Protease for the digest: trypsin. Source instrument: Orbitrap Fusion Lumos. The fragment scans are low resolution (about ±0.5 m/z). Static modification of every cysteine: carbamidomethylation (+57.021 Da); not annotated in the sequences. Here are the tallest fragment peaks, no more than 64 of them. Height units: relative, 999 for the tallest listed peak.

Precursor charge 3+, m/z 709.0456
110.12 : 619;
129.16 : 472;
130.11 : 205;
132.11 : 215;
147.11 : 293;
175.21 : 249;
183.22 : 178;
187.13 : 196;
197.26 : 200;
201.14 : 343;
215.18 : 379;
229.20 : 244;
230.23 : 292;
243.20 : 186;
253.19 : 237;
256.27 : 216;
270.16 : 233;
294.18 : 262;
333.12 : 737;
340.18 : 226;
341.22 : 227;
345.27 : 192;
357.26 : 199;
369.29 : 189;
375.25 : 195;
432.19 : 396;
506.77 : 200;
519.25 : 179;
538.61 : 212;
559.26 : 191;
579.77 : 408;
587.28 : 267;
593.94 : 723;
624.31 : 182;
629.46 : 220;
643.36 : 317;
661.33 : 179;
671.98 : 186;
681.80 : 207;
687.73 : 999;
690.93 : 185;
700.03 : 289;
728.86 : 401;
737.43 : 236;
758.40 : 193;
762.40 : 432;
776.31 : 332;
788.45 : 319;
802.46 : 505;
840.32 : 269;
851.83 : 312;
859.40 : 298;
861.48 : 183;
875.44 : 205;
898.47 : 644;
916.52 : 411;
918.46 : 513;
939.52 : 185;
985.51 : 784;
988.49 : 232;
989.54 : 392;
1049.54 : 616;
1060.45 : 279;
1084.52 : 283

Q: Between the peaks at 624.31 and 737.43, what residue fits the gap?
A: It works out to 113.12, which fits leucine or isoleucine (L/I) (residue mass 113.08).

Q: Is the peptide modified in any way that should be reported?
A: Yes. Reportable: oxidation on M19.

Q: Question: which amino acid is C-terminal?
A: Lysine [K].

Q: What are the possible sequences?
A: {"LRPGAELLAGAHVGNFVEM(ox)K": "confident, 99%"}

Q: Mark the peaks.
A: 110.12 is immonium H, 129.16 is y1-18, 147.11 is y1, 253.19 is b2-17, 270.16 is b2, 294.18 is y2, 369.29 is b7(2+), 587.28 is y17(3+), 593.94 is b12(2+), 624.31 is b6, 629.46 is y12-18(2+), 643.36 is b13(2+), 671.98 is b14(2+), 728.86 is b15(2+), 737.43 is b7, 802.46 is b16(2+), 840.32 is y7, 851.83 is y16(2+) or b17(2+), 916.52 is b18(2+), 939.52 is y8, 1049.54 is b11

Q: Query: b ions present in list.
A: b2, b6, b7, b11, b12, b13, b14, b15, b16 and b18.

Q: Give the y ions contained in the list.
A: y1, y2, y7, y8 and y17.

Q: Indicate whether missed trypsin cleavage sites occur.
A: The peptide contains none.

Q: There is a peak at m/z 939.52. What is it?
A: mz=939.52; ion=y8; description=the last 8 residues (VGNFVEMK), charge 1+